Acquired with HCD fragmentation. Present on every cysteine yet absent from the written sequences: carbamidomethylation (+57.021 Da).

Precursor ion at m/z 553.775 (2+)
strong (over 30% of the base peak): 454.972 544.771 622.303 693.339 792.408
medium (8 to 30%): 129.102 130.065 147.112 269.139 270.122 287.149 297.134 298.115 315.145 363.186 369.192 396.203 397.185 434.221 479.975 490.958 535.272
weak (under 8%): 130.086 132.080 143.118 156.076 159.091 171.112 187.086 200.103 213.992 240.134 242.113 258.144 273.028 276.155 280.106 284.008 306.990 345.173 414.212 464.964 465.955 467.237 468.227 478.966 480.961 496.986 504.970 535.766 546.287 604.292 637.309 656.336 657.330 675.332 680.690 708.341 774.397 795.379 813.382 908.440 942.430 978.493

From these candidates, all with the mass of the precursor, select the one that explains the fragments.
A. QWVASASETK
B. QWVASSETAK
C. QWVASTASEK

Candidate C, QWVASTASEK. The number of matched b and y ions is 8 for A, 8 for B and 11 for C.

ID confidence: very strong
What each peak is:
129.102	y1-H2O
130.086	y1-NH3
143.118	internal VA-CO
147.112	y1
159.091	W immonium
171.112	internal VA
258.144	y2-H2O
276.155	y2
287.149	a2
297.134	b2-H2O
298.115	b2-NH3
315.145	b2
345.173	y3-H2O
363.186	y3
396.203	b3-H2O
397.185	b3-NH3
414.212	b3
434.221	y4
467.237	b4-H2O
468.227	b4-NH3
535.272	y5
544.771	precursor-H2O^2
604.292	y6-H2O
622.303	y6
675.332	y7-H2O
693.339	y7
774.397	y8-H2O
792.408	y8
813.382	b8-H2O
942.430	b9-H2O
978.493	y9